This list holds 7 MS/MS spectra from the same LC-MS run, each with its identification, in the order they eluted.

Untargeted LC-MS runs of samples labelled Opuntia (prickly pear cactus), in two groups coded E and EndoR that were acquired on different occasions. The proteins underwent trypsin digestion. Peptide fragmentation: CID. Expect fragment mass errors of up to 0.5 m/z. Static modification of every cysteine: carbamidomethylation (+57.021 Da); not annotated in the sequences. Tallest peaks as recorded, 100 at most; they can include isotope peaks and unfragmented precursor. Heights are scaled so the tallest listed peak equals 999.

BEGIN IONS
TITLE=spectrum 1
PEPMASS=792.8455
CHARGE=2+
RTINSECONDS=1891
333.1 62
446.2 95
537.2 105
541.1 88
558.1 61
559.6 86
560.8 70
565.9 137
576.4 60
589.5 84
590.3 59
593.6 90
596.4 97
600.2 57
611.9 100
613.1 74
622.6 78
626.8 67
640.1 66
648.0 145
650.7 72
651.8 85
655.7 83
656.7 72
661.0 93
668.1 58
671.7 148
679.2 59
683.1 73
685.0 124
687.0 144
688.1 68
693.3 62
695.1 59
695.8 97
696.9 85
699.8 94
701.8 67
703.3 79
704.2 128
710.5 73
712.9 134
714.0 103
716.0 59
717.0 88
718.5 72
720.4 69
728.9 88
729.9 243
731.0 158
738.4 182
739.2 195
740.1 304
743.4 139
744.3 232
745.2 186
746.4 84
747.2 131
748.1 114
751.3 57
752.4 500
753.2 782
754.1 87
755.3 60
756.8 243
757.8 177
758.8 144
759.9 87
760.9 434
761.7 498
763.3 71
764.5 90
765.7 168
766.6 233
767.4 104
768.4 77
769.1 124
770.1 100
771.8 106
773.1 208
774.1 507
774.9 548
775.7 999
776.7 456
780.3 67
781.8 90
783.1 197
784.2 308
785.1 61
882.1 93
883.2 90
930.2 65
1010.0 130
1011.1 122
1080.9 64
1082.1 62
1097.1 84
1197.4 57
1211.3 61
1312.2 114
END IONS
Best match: LCTEAQECM(+15.99)LTGR (confidence 0.90)
Peak identities: y3 at 333.1, y4 at 446.2, b6 at 703.3, y6 at 753.2, y6 13C at 754.1, precursor-18^2 at 784.2

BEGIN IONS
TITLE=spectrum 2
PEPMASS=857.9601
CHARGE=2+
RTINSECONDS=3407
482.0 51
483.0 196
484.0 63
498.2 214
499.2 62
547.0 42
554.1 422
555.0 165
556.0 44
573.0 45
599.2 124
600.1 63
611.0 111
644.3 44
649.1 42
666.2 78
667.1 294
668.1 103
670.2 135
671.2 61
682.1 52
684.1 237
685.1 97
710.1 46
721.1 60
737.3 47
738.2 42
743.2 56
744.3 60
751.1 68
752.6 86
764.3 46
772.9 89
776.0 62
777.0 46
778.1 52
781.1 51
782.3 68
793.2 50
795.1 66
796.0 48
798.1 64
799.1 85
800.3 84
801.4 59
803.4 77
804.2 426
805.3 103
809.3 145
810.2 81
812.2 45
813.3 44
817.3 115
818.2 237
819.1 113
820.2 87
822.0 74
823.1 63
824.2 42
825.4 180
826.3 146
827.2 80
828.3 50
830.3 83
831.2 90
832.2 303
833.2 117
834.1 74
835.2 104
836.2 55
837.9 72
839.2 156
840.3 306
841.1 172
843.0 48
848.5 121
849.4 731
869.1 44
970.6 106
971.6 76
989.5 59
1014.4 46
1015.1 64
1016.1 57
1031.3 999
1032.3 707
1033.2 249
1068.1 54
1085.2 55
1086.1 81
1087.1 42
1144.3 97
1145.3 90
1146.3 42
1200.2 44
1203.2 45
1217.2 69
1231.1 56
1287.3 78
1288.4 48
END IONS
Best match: QQQDALPTYATPILR (confidence 0.99)
Peak identities: b4-18 at 482.0, b4-17 at 483.0, b4-17 13C at 484.0, y4 at 498.2, y4 13C at 499.2, b5-17 at 554.1, b5-17 13C at 555.0, y5 at 599.2, y5 13C at 600.1, b6-18 at 666.2, b6-17 at 667.1, b6-17 13C at 668.1, y6 at 670.2, y6 13C at 671.2, b6 at 684.1, b6 13C at 685.1, b7 at 781.1, y9-17 at 1014.4, y9 at 1031.3, y9 13C at 1032.3, y10 at 1144.3

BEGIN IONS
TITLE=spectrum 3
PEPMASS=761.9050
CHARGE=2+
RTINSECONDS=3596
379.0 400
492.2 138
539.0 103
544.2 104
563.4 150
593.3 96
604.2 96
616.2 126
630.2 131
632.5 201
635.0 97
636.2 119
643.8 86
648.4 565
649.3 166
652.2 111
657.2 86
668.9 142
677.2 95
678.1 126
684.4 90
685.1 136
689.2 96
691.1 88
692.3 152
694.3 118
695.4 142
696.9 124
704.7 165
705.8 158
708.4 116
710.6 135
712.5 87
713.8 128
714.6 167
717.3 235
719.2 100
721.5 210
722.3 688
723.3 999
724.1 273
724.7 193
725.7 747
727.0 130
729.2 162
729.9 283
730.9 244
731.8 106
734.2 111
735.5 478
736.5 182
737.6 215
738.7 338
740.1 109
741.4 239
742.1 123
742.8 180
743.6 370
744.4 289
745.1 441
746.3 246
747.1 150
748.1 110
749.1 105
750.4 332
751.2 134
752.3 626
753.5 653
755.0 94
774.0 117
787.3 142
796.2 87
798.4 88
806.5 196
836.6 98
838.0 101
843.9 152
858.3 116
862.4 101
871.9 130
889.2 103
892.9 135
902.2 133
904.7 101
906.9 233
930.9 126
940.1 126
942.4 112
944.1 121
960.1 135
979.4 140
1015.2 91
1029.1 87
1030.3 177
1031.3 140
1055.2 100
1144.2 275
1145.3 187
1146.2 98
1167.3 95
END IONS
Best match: NAAVLYEQAAIGFR (confidence 0.98)
Peak identities: y3 at 379.0, y4 at 492.2, y5 at 563.4, a6 at 604.2, y6-18 at 616.2, b8 at 889.2, b9-18 at 942.4, y10 at 1167.3

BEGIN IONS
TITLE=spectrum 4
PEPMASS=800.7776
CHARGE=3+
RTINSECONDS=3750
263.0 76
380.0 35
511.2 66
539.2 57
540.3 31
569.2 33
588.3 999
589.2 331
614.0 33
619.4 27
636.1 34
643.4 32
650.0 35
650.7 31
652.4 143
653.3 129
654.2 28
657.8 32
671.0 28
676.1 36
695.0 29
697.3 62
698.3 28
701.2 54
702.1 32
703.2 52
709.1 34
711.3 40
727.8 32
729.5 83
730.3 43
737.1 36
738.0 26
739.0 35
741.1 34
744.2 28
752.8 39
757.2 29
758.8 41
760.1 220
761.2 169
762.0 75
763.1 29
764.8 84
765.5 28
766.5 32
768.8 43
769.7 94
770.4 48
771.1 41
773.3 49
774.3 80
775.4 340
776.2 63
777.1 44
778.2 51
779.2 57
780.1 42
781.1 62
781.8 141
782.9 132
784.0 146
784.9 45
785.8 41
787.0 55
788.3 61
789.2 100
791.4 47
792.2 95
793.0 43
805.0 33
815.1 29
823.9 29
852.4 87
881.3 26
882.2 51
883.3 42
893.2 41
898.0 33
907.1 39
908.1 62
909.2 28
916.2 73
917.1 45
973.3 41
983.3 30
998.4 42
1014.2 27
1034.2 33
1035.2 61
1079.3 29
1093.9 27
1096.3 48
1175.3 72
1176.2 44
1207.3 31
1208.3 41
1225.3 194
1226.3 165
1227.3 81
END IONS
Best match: LATAVIQGQTIEPGPQPPNLLDK (confidence 0.90)
Peak identities: y11^2 at 588.3, y14^2 at 760.1, y16^2 at 852.4

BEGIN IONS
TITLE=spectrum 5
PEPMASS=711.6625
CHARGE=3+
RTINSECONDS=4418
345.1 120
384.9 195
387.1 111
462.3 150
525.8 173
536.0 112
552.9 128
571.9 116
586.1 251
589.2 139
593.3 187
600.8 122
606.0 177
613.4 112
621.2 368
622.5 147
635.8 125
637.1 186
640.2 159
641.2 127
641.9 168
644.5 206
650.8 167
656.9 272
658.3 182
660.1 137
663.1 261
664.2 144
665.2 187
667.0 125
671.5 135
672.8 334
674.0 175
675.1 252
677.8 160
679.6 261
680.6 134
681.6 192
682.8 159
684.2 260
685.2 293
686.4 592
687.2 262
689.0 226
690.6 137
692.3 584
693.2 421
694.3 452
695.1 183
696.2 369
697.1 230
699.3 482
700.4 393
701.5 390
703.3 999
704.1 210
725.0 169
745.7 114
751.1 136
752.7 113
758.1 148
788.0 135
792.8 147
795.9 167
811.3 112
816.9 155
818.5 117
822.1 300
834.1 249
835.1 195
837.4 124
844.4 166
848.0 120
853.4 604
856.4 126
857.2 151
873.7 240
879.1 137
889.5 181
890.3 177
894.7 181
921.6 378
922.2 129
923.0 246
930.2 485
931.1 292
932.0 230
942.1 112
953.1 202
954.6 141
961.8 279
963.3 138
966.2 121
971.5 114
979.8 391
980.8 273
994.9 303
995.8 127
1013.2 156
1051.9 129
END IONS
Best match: LEGEEYLSTVDEFM(+15.99)EAVR (confidence 0.85)
Peak identities: y5 at 621.2, b6-18 at 703.3, b6-18 13C at 704.1, y14^2 at 853.4, b8 or b16-18^2 at 921.6, b16^2 at 930.2, b17^2 at 979.8

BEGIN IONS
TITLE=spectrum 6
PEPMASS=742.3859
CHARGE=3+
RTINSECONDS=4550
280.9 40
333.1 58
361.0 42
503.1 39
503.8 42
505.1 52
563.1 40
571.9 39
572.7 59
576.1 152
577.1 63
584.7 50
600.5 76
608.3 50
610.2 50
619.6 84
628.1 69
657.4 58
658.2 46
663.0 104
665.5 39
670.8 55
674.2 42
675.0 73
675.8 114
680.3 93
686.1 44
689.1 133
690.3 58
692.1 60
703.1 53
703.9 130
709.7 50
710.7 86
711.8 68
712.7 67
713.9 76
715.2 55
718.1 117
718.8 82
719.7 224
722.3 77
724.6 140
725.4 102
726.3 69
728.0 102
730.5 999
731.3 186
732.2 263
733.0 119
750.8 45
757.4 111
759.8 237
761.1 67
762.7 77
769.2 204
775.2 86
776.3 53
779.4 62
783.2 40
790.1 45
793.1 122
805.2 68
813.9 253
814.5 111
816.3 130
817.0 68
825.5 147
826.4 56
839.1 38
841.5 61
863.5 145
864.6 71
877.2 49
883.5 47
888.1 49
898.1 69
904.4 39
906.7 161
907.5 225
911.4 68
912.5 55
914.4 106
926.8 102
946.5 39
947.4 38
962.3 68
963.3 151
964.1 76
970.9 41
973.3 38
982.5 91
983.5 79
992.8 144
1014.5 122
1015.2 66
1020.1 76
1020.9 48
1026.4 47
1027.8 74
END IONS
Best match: GELLSVLAELGHESTLNEASR (confidence 0.99)
Peak identities: y3 at 333.1, y5 or y16^3 at 576.1, y6 at 689.1, y6 13C at 690.3, b14^2 at 718.8, y14^2 at 757.4, b15-18^2 at 759.8, b15^2 at 769.2, y15^2 at 813.9, b16^2 at 825.5, y16^2 at 863.5, b19^2 at 982.5

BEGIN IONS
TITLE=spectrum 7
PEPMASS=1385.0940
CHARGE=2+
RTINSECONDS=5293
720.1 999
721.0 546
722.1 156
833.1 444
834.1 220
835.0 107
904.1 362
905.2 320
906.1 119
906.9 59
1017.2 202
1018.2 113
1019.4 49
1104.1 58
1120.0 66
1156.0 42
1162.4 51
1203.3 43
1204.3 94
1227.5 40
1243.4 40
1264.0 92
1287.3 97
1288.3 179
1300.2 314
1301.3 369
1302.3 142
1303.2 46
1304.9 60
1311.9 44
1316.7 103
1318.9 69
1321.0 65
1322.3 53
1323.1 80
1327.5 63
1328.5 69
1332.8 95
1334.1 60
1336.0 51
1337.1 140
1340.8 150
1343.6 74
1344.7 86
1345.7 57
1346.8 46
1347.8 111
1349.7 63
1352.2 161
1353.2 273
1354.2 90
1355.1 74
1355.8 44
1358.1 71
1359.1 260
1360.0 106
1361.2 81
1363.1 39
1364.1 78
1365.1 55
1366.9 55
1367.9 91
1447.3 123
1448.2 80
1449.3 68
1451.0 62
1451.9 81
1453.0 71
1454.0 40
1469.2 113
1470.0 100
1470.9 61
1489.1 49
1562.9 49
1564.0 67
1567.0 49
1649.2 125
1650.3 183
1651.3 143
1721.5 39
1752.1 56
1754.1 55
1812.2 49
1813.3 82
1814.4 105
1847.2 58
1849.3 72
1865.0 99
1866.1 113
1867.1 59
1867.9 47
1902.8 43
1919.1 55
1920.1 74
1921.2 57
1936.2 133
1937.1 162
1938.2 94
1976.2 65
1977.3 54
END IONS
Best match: DQSSFNDYYSDM(+15.99)PWLALPFGDER (confidence 0.99)
Peak identities: y6 at 720.1, y6 13C at 721.0, y7 at 833.1, y7 13C at 834.1, y8 at 904.1, y9 at 1017.2, y9 13C at 1018.2, b9 at 1120.0, y10 at 1203.3, b11 at 1322.3, y22^2 at 1327.5, y12 at 1447.3, y12 13C at 1448.2, b12 at 1469.2, b12 13C at 1470.0